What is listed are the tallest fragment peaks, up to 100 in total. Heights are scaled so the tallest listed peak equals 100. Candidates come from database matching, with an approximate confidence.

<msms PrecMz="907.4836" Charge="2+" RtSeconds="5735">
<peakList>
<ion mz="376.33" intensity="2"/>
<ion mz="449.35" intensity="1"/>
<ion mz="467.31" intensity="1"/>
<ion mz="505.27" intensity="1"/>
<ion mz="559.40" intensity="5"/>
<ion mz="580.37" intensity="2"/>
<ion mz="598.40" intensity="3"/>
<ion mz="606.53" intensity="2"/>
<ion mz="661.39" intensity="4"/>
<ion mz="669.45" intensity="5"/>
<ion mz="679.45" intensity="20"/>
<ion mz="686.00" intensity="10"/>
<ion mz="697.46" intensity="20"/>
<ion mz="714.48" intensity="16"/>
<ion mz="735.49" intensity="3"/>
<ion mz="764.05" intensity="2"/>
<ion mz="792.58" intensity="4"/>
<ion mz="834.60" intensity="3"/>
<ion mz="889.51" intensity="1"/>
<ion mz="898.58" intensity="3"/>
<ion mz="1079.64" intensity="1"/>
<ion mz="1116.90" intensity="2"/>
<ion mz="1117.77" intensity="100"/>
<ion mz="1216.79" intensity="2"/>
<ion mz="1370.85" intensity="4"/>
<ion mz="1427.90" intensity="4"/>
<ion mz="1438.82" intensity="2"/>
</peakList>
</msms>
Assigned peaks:
y1+: 376.33
y3+: 606.53
y4+: 735.49
y5+: 834.60
y8+: 1117.77
y8++: 559.40
y9+: 1216.79
y11+: 1370.85
y11++: 686.00
y12+: 1427.90
y12++: 714.48
y14++: 792.58
b7+: 598.40
b8+: 697.46
b12+: 1079.64
b15+: 1438.82
b7-H2O+: 580.37
b8-H2O+: 679.45
a8+: 669.45
parent-H2O++: 898.58
Likeliest peptide: TEGVGPGVPGEVEMVK(tmt) 99%
Precursor mass error: +1.8 ppm
Cleavages seen: 9 of 15
Order not shown by the fragments: T1-E2, G3-V4, P6-G7, P9-E11, M14-V15

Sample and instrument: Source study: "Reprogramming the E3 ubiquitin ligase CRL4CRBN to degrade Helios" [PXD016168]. The sample was obtained from Homo sapiens. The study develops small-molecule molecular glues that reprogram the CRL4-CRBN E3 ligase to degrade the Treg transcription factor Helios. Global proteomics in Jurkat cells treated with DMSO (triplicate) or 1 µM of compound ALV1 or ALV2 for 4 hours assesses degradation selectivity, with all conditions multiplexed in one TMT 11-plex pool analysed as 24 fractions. Recorded for this sample: run type: fraction series; strain: Jurkat; material: cells; health: T-cell acute lymphoblastic leukemia cell line; time: 4 hours; tmt channels: vehicle (DMSO) x3, ALV1 1 µM, ALV2 1 µM; fraction: 18. The digestion used trypsin. Spectra were acquired by CID fragmentation; the instrument was Orbitrap Fusion Lumos. Fragment m/z values are accurate only to about 0.5.